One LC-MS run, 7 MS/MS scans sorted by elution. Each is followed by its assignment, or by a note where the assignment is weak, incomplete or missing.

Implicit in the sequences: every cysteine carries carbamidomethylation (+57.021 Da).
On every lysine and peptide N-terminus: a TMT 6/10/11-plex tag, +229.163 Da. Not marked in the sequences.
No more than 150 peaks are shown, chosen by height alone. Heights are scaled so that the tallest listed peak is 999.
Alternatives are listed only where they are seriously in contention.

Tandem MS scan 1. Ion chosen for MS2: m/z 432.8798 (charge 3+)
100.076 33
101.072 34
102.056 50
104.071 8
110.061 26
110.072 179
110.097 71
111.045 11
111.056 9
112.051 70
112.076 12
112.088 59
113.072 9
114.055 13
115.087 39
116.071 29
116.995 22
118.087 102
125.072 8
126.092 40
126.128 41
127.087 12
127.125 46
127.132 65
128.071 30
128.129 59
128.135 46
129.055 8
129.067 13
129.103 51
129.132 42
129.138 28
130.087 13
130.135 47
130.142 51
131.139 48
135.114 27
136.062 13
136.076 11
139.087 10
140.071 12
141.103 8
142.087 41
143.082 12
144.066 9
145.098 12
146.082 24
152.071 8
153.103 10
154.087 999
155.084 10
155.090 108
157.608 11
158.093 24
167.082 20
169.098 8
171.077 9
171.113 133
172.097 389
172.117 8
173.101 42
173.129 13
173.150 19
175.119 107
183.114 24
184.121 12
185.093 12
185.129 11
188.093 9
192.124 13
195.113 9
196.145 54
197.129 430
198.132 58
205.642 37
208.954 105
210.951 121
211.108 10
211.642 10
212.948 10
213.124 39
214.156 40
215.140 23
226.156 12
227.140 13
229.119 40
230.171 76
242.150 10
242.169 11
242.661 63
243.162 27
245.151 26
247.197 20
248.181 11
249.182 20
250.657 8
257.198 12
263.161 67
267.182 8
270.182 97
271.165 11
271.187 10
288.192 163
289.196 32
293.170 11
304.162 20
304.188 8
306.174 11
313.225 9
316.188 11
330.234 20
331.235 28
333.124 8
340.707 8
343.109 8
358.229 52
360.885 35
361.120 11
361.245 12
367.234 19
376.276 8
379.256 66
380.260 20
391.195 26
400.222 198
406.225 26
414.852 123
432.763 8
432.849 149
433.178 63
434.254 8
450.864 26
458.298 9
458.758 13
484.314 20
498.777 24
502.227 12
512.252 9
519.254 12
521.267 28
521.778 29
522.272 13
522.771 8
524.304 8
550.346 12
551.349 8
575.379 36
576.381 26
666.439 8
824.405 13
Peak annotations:
175.119,y1 +R
304.162,y2 +E
391.195,y3 +S
519.254,y4 +Q
358.229,b1 +Q
158.093,y1-NH3
502.227,y4-NH3
524.304,b3-H3PO4
340.707,b4-H3PO4++
330.234,a1
400.222,prec-H3PO4+++
101.072,Q immonium
102.056,E immonium
112.088,R-NH3 immonium
230.171,intact tag
126.128,reporter
127.125,reporter
127.132,reporter
128.129,reporter
128.135,reporter
129.132,reporter
129.138,reporter
130.135,reporter
130.142,reporter
131.139,reporter
Peptide: QPS(ph)RQSER (prob. 90%)

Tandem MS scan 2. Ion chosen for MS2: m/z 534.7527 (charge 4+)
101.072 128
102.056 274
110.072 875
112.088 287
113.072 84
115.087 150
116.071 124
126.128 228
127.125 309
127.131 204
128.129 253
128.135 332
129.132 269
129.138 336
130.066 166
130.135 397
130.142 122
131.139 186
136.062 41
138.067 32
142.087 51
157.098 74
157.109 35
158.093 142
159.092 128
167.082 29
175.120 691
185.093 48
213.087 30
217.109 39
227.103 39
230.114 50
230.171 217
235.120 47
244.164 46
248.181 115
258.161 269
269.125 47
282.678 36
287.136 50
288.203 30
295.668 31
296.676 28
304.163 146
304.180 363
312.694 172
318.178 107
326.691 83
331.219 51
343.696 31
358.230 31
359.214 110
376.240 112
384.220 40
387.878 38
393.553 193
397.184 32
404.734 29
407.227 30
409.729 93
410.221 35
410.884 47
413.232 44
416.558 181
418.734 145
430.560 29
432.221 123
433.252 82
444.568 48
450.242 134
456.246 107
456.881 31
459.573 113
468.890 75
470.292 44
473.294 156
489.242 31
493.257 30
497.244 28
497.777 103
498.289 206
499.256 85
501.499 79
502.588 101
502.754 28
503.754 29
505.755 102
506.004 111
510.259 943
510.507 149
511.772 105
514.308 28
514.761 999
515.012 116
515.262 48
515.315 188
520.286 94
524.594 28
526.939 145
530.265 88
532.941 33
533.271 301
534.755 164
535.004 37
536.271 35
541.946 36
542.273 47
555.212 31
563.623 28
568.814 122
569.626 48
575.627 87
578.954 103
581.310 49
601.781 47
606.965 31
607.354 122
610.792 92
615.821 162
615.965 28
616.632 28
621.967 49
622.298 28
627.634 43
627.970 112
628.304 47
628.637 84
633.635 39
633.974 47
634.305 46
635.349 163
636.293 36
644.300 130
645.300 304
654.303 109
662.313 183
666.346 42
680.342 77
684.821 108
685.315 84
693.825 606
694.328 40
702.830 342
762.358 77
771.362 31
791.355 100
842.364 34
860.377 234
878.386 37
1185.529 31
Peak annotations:
175.120,y1 +R
304.163,y2 +E
432.221,y3 +Q
662.313,y5 +ET
791.355,y6 +E
359.214,b1 +E
515.315,b2 +R
258.161,b2++
326.691,b3++ +H
418.734,b5++ +PS
511.772,b6++ +W
393.553,b7+++ +R
157.109,y1-H2O
158.093,y1-NH3
287.136,y2-NH3
515.262,y4-H2O
644.300,y5-H2O
860.377,y7-H3PO4
601.781,y9-H3PO4++
645.300,y10-H3PO4++
693.825,y11-H3PO4++
762.358,y12-H3PO4++
498.289,b2-NH3
635.349,b3-NH3
318.178,b3-NH3++
409.729,b5-H2O++
410.221,b5-NH3++
581.310,b7-NH3++
331.219,a1
510.259,prec-H3PO4++++
534.755,prec++++
157.098,PS-CO internal
167.082,PS-H2O internal
185.093,PS internal
230.114,TQ internal
235.120,HP internal
101.072,Q immonium
102.056,E immonium
110.072,H immonium
112.088,R-NH3 immonium
159.092,W immonium
230.171,intact tag
126.128,reporter
127.125,reporter
127.131,reporter
128.129,reporter
128.135,reporter
129.132,reporter
129.138,reporter
130.135,reporter
130.142,reporter
131.139,reporter
510.507,prec-H3PO4++++ isotope
535.004,prec++++ isotope
694.328,y11-H3PO4++ isotope
Peptide: ERHPSWRS(ph)EETQER (prob. 75%); or ERHPS(ph)WRSEETQER (prob. 20%)
Too few site-determining ions to place the modification firmly.

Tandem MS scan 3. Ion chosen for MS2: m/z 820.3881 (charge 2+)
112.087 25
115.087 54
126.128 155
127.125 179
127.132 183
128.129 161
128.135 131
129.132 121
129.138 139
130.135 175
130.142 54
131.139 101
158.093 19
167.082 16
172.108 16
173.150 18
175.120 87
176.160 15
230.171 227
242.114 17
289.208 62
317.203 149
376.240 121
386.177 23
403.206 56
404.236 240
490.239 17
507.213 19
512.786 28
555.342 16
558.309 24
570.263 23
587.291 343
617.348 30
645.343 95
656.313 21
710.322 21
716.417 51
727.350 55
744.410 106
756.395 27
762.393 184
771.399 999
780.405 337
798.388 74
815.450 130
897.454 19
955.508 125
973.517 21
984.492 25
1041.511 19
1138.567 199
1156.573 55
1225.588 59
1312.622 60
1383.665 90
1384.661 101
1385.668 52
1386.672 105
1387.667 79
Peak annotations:
175.120,y1 +R
403.206,y5
490.239,y6 +S
587.291,y7 +P
317.203,b1 +S
404.236,b2 +S
558.309,b4 +PG
645.343,b5 +S
744.410,b6 +V
815.450,b7 +A
158.093,y1-NH3
386.177,y5-NH3
570.263,y7-NH3
656.313,y8-H3PO4
727.350,y9-H3PO4
798.388,y10-H3PO4
897.454,y11-H3PO4
984.492,y12-H3PO4
1041.511,y13-H3PO4
1138.567,y14-H3PO4
1225.588,y15-H3PO4
955.508,b9-H3PO4
289.208,a1
376.240,a2
617.348,a5
716.417,a6
771.399,prec-H3PO4++
242.114,SPG internal
112.087,R-NH3 immonium
230.171,intact tag
126.128,reporter
127.125,reporter
127.132,reporter
128.129,reporter
128.135,reporter
129.132,reporter
129.138,reporter
130.135,reporter
130.142,reporter
131.139,reporter
Peptide: SSPGSVAAS(ph)PSGGGGR (prob. 99%)

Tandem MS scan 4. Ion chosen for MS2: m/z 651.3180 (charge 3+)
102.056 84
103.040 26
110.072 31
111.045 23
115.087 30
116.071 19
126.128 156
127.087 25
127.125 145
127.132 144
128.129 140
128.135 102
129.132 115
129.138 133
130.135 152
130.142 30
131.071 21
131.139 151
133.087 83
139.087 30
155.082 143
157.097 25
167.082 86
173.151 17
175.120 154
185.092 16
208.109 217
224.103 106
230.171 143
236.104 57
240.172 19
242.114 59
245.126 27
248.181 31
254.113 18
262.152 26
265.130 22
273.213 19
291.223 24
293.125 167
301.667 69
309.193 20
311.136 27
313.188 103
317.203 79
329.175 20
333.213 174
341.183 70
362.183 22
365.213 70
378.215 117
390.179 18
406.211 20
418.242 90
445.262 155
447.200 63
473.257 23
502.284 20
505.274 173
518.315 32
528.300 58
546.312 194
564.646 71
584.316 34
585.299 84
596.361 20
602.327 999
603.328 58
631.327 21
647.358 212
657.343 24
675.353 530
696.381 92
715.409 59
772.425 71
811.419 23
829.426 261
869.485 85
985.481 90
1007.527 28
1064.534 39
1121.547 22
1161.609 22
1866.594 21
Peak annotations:
175.120,y1 +R
262.152,y2 +S
418.242,y4 +GV
505.274,y5 +S
602.327,y6 +P
301.667,y6++
715.409,y7 +I
869.485,y9 +PG
317.203,b1 +S
445.262,b2 +Q
546.312,b3 +T
675.353,b4 +E
829.426,b6 +PG
245.126,y2-NH3
584.316,y6-H2O
585.299,y6-NH3
528.300,b3-H2O
657.343,b4-H2O
811.419,b6-H2O
985.481,b8-H3PO4
518.315,a3
647.358,a4
127.087,PG-CO internal
155.082,PG internal
157.097,GV internal
167.082,PS-H2O internal
185.092,PS internal
224.103,PGS-H2O internal
242.114,PGS internal
341.183,PSGV internal
102.056,E immonium
230.171,intact tag
126.128,reporter
127.125,reporter
127.132,reporter
128.129,reporter
128.135,reporter
129.132,reporter
129.138,reporter
130.135,reporter
130.142,reporter
131.139,reporter
603.328,y6 isotope
Peptide: SQTEPGSS(ph)PGIPSGVSR (prob. 85%); or SQTEPGS(ph)SPGIPSGVSR (prob. 15%)
Too few site-determining ions to place the modification firmly.

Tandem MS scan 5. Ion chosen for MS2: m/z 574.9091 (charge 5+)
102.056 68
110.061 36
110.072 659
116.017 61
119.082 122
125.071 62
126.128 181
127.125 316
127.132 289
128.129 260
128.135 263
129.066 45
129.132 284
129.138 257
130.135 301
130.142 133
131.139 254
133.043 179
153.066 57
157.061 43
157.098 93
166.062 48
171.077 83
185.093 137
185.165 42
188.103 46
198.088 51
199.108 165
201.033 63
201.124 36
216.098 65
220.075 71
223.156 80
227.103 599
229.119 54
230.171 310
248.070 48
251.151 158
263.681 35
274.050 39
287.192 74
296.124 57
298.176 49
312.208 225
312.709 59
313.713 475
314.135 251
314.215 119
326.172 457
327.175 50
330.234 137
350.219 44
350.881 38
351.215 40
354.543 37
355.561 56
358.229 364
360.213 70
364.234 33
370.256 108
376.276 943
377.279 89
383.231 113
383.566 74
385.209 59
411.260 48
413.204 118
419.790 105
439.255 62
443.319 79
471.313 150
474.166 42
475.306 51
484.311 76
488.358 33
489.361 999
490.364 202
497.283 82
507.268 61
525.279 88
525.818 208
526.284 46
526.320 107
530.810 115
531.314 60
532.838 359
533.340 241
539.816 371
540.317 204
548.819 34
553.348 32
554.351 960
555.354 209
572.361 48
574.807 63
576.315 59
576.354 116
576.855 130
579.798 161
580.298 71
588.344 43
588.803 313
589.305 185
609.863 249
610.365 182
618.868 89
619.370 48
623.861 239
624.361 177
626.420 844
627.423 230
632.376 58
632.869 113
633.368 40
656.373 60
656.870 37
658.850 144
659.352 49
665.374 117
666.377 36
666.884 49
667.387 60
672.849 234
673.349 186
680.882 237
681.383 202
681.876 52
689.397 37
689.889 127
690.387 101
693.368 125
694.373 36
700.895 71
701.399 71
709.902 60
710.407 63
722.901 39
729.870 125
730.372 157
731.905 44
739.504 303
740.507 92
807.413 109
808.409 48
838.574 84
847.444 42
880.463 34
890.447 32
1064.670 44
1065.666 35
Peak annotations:
376.276,y1 +K
489.361,y2 +L
626.420,y3 +H
313.713,y3++
739.504,y4 +I
370.256,y4++
838.574,y5 +V
419.790,y5++
484.311,y6++ +E
1064.670,y7 +P
532.838,y7++
355.561,y7+++
656.373,y9++ +CS
287.192,b1 +G
358.229,b2 +A
471.313,b3 +I
572.361,b4 +T
588.803,b9++
672.849,b11++ +PA
729.870,b12++ +N
475.306,y6-H2O++
554.351,b4-H2O
539.816,b9-H3PO4++
579.798,b9-H2O++
588.344,b10-H3PO4++
623.861,b11-H3PO4++
680.882,b12-H3PO4++
330.234,a2
443.319,a3
157.098,SP-CO internal
185.093,SP internal
188.103,NT-CO internal
198.088,NT-H2O internal
199.108,TP internal
201.124,EV-CO internal
216.098,NT internal
220.075,CS-CO internal
223.156,IH-CO internal
227.103,PE internal
229.119,EV internal
248.070,CS internal
251.151,IH internal
296.124,SPE-H2O internal
314.135,SPE internal
326.172,PEV internal
350.219,VIH internal
351.215,PPR internal
364.234,IHL internal
383.231,AITP internal
413.204,SPEV internal
439.255,PEVI internal
474.166,CSPE internal
576.315,PEVIH internal
689.397,PEVIHL internal
102.056,E immonium
110.072,H immonium
133.043,C(cam) immonium
230.171,intact tag
126.128,reporter
127.125,reporter
127.132,reporter
128.129,reporter
128.135,reporter
129.132,reporter
129.138,reporter
130.135,reporter
130.142,reporter
131.139,reporter
314.215,y3++ isotope
327.175,PEV internal isotope
377.279,y1 isotope
490.364,y2 isotope
533.340,y7++ isotope
540.317,b9-H3PO4++ isotope
555.354,b4-H2O isotope
580.298,b9-H2O++ isotope
589.305,b9++ isotope
624.361,b11-H3PO4++ isotope
627.423,y3 isotope
656.870,y9++ isotope
673.349,b11++ isotope
681.383,b12-H3PO4++ isotope
730.372,b12++ isotope
740.507,y4 isotope
1065.666,y7 isotope
Peptide: GAITPPRSS(ph)PANTCSPEVIHLK (prob. 65%); or GAIT(ph)PPRSSPANTCSPEVIHLK (prob. 15%); or GAITPPRS(ph)SPANTCSPEVIHLK (prob. 15%)
Too few site-determining ions to place the modification firmly.

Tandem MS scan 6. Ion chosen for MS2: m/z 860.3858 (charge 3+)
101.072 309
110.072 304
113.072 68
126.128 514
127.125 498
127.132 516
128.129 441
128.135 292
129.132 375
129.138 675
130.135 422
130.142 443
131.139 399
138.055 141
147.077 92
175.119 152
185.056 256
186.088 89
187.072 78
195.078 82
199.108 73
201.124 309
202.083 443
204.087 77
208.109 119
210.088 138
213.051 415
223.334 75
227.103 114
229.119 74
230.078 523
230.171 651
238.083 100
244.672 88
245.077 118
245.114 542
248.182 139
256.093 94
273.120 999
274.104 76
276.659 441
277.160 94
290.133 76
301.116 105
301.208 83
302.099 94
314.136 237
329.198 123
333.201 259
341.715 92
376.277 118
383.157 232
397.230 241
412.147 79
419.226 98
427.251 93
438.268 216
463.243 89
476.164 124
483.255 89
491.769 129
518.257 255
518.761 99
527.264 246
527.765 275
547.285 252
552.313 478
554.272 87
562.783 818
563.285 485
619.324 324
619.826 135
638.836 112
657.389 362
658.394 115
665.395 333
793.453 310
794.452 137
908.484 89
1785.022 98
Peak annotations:
301.208,b1 +A
438.268,b2 +H
552.313,b3 +N
276.659,b3++
665.395,b4 +L
333.201,b4++
793.453,b5 +Q
397.230,b5++
908.484,b6 +D
483.255,b7++ +G
547.285,b8++ +Q
202.083,y2-H3PO4
273.120,y3-H3PO4
256.093,DTG-H2O internal
274.104,DTG internal
301.116,QDG internal
302.099,GED internal
101.072,Q immonium
110.072,H immonium
230.171,intact tag
126.128,reporter
127.125,reporter
127.132,reporter
128.129,reporter
128.135,reporter
129.132,reporter
129.138,reporter
130.135,reporter
130.142,reporter
131.139,reporter
277.160,b3++ isotope
794.452,b5 isotope
Peptide: AHNLQDGQLSDTGDLGEDIAS(ph)N (prob. 90%)

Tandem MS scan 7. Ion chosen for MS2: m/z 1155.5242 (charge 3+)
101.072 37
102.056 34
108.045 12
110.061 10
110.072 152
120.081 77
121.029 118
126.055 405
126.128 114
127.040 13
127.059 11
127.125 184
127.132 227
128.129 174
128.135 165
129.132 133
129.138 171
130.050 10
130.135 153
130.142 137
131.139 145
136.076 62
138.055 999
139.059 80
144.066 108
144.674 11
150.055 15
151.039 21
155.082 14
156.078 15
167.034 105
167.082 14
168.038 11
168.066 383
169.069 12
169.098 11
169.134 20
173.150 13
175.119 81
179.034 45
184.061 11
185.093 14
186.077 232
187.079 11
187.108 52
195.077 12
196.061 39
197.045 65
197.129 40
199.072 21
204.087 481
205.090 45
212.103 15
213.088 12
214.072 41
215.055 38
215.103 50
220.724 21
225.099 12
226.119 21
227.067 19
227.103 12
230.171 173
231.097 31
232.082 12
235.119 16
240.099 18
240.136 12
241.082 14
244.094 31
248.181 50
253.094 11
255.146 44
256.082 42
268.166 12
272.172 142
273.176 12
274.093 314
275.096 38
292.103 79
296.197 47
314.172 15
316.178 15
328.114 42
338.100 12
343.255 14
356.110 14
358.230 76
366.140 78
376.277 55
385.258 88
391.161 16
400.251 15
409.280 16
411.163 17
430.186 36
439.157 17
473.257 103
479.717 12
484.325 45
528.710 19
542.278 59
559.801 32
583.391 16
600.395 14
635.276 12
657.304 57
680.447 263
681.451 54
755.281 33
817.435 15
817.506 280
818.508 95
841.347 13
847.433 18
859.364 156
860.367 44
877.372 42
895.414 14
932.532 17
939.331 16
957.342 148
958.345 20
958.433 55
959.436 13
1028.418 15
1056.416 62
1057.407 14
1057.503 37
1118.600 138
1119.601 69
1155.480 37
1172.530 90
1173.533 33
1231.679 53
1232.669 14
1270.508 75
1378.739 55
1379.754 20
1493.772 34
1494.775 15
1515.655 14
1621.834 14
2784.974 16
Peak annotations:
175.119,y1 +R
272.172,y2 +P
385.258,y3 +I
484.325,y4 +V
583.391,y5 +V
680.447,y6 +P
817.506,y7 +H
932.532,y8 +D
1118.600,y10 +GE
559.801,y10++
1231.679,y11 +I
1378.739,y12 +F
1493.772,y13 +D
1621.834,y14 +Q
358.230,b1 +Q
473.257,b2 +D
755.281,b4 +S(ph)D
957.342,b6 +SD
1056.416,b7 +V
1270.508,b9 +VD
255.146,y2-NH3
542.278,b3-H3PO4
657.304,b4-H3PO4
859.364,b6-H3PO4
939.331,b6-H2O
958.433,b7-H3PO4
1057.503,b8-H3PO4
1172.530,b9-H3PO4
1515.655,b12-H3PO4
1028.418,a7
296.197,PVV internal
314.172,DVV internal
391.161,QDF internal
409.280,PVVI internal
439.157,GEDH internal
101.072,Q immonium
102.056,E immonium
110.072,H immonium
120.081,F immonium
230.171,intact tag
126.128,reporter
127.125,reporter
127.132,reporter
128.129,reporter
128.135,reporter
129.132,reporter
129.138,reporter
130.135,reporter
130.142,reporter
131.139,reporter
273.176,y2 isotope
681.451,y6 isotope
818.508,y7 isotope
860.367,b6-H3PO4 isotope
958.345,b6 isotope
959.436,b7-H3PO4 isotope
1119.601,y10 isotope
1173.533,b9-H3PO4 isotope
1379.754,y12 isotope
1494.775,y13 isotope
Peptide: QDS(ph)DSDVVDVEDTEQDFIGEDHPVVIPR (prob. 99%)

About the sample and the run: Source species: Mus musculus. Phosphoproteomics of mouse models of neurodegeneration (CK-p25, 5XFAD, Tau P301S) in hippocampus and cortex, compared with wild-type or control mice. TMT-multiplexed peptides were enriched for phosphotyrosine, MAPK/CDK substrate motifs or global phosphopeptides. Protein digestion was performed with trypsin. How were the ions fragmented? By HCD.